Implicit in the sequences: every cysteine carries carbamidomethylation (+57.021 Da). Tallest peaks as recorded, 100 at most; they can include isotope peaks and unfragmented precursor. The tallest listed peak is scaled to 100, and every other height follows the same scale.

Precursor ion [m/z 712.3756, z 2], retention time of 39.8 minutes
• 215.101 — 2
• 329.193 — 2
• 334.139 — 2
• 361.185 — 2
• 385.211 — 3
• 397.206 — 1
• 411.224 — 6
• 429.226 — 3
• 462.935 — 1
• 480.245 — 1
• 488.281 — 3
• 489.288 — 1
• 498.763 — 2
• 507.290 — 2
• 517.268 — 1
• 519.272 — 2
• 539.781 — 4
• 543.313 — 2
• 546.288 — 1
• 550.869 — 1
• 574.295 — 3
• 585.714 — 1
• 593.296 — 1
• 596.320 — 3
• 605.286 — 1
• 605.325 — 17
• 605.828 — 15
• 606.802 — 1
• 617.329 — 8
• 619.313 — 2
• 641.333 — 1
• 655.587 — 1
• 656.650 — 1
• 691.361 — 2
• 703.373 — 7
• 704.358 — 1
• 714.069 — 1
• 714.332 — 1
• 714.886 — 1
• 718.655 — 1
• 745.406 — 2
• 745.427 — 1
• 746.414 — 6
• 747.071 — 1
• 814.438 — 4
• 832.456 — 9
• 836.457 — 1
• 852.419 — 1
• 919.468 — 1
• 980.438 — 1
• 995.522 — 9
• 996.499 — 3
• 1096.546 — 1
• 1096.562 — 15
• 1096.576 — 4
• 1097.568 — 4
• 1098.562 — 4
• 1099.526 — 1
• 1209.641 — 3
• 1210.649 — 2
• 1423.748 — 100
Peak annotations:
488.281  y4
617.329  y5
745.406  y6
832.456  y7
995.522  y8
1096.562  y9
1209.641  y10
605.325  y10++
215.101  b2
429.226  b4
814.438  y7-H2O
539.781  y9-H2O++
596.320  y10-H2O++
411.224  b4-H2O
574.295  b5-H2O
703.373  parent-H2O++
480.245  internal TYSK
489.288  y4 isotope
605.828  y10++ isotope
1097.568  y9 isotope
1098.562  y9 2nd isotope
1210.649  y10 isotope
Putative peptide: DVITYSKEEALR (prob. 99%)
Modified residues: none
Formula: C62H102N16O22
Calculated monoisotopic mass: 1422.7355 Da
Intensity explained: 45%
Residues the ladder does not order: D1-V2, E9-R12

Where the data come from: Sample: Flavobacterium johnsoniae. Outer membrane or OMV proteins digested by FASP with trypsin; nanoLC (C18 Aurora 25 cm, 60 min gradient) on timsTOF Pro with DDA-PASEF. Experimental condition: medium: CYE medium. Proteins were cut into peptides with trypsin. The mass spectrometer was timsTOF Pro.